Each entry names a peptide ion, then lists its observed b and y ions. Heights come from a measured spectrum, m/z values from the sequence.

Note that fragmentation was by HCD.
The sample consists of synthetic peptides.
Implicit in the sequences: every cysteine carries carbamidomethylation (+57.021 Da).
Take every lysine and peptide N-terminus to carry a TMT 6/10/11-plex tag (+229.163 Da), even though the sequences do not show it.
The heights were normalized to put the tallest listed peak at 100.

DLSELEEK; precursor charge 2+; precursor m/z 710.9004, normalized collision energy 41
345.197	100	b1
376.276	46	y1
458.281	29	b2
505.318	35	y2
545.313	29	b3
634.361	22	y3
674.356	71	b4
747.445	25	y4
787.440	34	b5
876.488	9	y5
916.482	34	b6
963.520	21	y6
1045.525	17	b7
1076.604	17	y7

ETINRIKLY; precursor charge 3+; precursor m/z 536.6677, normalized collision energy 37
182.081	23	y1
295.165	27	y2
359.213	55	b1
422.248	56	b5^2+
460.260	100	b2
478.790	4	b6^2+
518.329	13	y6^2+
573.345	94	b3
574.871	15	y7^2+
625.395	84	y8^2+
652.423	88	y3
657.419	3	b7^2+
687.387	29	b4
765.507	51	y4
843.489	3	b5
956.573	8	b6

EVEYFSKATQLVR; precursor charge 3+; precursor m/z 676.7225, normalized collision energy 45
175.119	100	y1
258.169	2	y4^2+
274.187	12	y2
359.213	98	b1
387.271	10	y3
458.281	42	b2
515.330	7	y4
522.840	2	y7^2+
566.356	3	y8^2+
587.324	99	b3
616.378	11	y5
639.890	4	y9^2+
671.376	24	b7^2+
687.415	17	y6
706.895	13	b8^2+
721.422	6	y10^2+
750.387	58	b4
757.419	11	b9^2+
785.943	4	y11^2+
821.448	9	b10^2+
835.477	3	y12^2+
897.456	24	b5
927.524	6	b12^2+
984.488	16	b6
1044.673	3	y7
1131.705	7	y8
1278.773	6	y9
1341.745	2	b7
1412.783	2	b8
1441.836	6	y10
1513.830	6	b9
1570.879	2	y11
1641.889	2	b10